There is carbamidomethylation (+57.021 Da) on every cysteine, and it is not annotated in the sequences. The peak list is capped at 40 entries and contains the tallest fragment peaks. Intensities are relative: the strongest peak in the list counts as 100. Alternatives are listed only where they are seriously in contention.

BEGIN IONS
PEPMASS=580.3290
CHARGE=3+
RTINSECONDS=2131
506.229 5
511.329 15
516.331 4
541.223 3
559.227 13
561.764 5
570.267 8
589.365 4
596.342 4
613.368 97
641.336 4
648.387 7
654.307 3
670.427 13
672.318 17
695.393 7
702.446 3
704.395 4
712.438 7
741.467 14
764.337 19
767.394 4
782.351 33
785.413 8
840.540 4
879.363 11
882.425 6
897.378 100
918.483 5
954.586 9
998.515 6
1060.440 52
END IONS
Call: ES[+27.9949]AKDIINVKPLIDR (55%); alternatively [+27.9949]-ESAKDIINVKPLIDR (30%)
Observed mass: 1737.965 Da
Identified fragments for the leading candidate: b5-H2O at 541.223, b5 at 559.227, y5-NH3 at 596.342, y5 at 613.368, y11++ at 648.387, b6-H2O at 654.307, b6 at 672.318, y12++ at 712.438, y6 at 741.467, b7-H2O at 767.394, b7 at 785.413, y7 at 840.540, b8-NH3 at 882.425, y8 at 954.586, b9 at 998.515

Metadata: Sample from Arabidopsis thaliana. Recorded for this sample: strain: Col-0; time: 2.5 weeks growth; medium: soil, 16 hour photoperiod. The enzyme used for digestion was trypsin. Analysis was carried out on Q Exactive.